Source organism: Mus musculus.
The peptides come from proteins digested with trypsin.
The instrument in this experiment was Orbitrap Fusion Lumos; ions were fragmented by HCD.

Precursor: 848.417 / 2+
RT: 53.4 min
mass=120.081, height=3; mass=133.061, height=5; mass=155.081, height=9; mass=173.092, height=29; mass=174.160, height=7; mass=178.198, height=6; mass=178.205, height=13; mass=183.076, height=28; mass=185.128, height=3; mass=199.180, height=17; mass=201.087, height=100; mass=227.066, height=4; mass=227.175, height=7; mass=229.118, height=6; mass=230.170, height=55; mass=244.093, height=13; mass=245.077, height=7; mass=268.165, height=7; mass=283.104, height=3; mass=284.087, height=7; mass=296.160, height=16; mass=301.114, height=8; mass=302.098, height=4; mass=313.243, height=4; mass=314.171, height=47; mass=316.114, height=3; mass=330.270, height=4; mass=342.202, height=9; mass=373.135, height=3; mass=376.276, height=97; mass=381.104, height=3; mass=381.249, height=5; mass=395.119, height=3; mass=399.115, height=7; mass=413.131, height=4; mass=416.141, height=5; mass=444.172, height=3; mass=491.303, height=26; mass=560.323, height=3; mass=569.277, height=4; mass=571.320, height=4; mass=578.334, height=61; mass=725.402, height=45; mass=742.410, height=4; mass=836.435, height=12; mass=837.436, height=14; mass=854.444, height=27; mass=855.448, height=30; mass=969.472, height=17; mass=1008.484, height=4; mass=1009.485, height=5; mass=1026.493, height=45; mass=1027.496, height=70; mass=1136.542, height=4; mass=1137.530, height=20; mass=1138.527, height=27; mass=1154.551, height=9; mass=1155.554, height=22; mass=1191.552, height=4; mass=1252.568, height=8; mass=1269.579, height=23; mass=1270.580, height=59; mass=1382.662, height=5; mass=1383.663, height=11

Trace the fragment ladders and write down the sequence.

The precursor sits at m/z 848.417 with charge 2+, so the neutral mass is 1694.819 Da.

The y series is read from the C-terminus and starts from water plus a proton (19.018):
y1 376.276: +357.258 = K(+229.16)
y2 491.303: +115.027 = D
y3 578.334: +87.031 = S
y4 725.402: +147.068 = F
y5 854.444: +129.042 = E
y6 969.472: +115.028 = D
y7 1026.493: +57.021 = G
y8 1154.551: +128.058 = Q
y9 1269.579: +115.028 = D
y10 1382.662: +113.083 = L/I
What remains between the final y ion and the whole peptide (MH+)? 313.16 = a stretch of undetermined residues

b ladder from the N-terminus, baseline proton = 1.007:
b2 201.087: +200.080 = tentatively A + E, order unknown
b3 314.171: +113.084 = L/I

Result: [200.080 Da]LLDQGDEFSDK[+229.1629], incomplete where a mass is shown. Leu and Ile weigh the same, so both are written L.

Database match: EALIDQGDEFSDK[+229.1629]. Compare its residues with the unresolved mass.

Gap 200.080 -> EA (200.080)
The whole peptide comes to 1694.820 Da, against 1694.819 measured.

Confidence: 0.99
Labelled peaks:
y1 +K[+229.1629] 376.28
y2 +D 491.30
y3 +S 578.33
y4 +F 725.40
y5 +E 854.44
y6 +D 969.47
y7 +G 1026.49
y8 +Q 1154.55
y9 +D 1269.58
y10 +I 1382.66
b2 +EA 201.09
b3 +L 314.17
y3-H2O 560.32
y5-H2O 836.44
y7-H2O 1008.48
y8-H2O 1136.54
y8-NH3 1137.53
b2-H2O 183.08
b3-H2O 296.16
a2 173.09
int AL 185.13
int LI-CO 199.18
int DE-H2O 227.07
int LI 227.18
int ID 229.12
int DQ 244.09
int DE 245.08
int GDE-H2O 284.09
int DQG 301.11
int GDE 302.10
int LID 342.20
int DQGD 416.14
imm. F 120.08
intact tag 230.17
y5 13C 855.45
y7-H2O 13C 1009.49
y8-NH3 13C 1138.53